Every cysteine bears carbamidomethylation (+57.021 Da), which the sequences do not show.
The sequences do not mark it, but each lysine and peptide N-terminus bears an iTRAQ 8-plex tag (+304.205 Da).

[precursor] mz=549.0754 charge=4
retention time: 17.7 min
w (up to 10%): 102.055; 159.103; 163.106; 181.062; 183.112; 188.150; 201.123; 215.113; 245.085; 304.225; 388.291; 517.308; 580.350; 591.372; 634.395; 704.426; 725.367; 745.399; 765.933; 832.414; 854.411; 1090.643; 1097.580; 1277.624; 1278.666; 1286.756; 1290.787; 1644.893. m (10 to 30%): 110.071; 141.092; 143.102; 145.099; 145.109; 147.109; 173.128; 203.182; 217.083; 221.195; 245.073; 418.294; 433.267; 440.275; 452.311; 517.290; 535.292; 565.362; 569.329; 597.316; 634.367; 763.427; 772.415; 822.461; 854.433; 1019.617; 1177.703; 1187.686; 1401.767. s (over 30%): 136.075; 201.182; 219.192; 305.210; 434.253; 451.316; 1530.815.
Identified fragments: {"immonium E": 102.055, "immonium Y": 136.075, "cleaved tag": 305.210, "b1": 434.253, "y1": 451.316, "a2": 569.329, "TGK internal": 591.372, "b2": 597.316, "GKVD internal": 704.426, "b9++": 822.461, "b5": 1187.686, "b6": 1286.756, "b7": 1401.767, "b8": 1530.815}
Peptide: EYTGKVDELVK
Confidence in the match: confident
PTMs: only the fixed ones | Formula: C78[13C]21H165N22[15N]3O29 | Calculated mass: 2192.2821 Da | Bond coverage: 8 of 10 | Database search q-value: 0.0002 | Precursor neutral mass: 2192.272 Da | Residues whose order the peaks leave open: T3-K5

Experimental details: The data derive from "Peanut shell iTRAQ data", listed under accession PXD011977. Taxonomy: Arachis hypogaea. Experimental condition: run type: fraction series; material: shell; extract: high-pH reversed-phase peptide fraction; itraq channels: mixed treatment conditions. Digested with trypsin. The experiment used TripleTOF 5600 as its mass spectrometer.